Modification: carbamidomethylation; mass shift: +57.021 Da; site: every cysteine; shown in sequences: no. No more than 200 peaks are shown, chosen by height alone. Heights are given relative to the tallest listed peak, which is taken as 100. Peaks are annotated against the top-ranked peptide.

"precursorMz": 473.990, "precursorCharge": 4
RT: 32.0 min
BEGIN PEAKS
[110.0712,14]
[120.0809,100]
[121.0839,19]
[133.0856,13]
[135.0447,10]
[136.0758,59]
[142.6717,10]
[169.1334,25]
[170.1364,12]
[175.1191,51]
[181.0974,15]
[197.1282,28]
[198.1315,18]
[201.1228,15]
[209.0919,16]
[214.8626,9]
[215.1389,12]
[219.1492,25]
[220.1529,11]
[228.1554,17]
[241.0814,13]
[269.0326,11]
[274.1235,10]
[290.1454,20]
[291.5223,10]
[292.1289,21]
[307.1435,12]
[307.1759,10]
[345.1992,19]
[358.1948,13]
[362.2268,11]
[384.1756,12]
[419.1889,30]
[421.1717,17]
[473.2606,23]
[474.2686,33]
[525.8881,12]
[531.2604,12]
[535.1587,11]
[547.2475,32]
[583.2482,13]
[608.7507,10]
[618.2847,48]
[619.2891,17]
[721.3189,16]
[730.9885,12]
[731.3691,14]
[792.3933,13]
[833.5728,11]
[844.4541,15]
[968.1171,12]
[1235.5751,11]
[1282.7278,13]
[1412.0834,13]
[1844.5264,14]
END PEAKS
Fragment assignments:
175.1191: y1
290.1454: y2
419.1889: y3
547.2475: y4
618.2847: y5
731.3691: y6
844.4541: y7
792.3933: b7
421.1717: int(YQE)
136.0758: imm Y
619.2891: y5 13C
Leading candidate: DKAQSVYQELLAQEDR
Estimated confidence: 99%
Modified residues: none; Calculated mass: 1891.9276 Da; Share of listed intensity explained: 30%; Backbone bonds with an ion: 8 of 15

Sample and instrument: Protein digestion was performed with trypsin. Spectrometer: Q Exactive.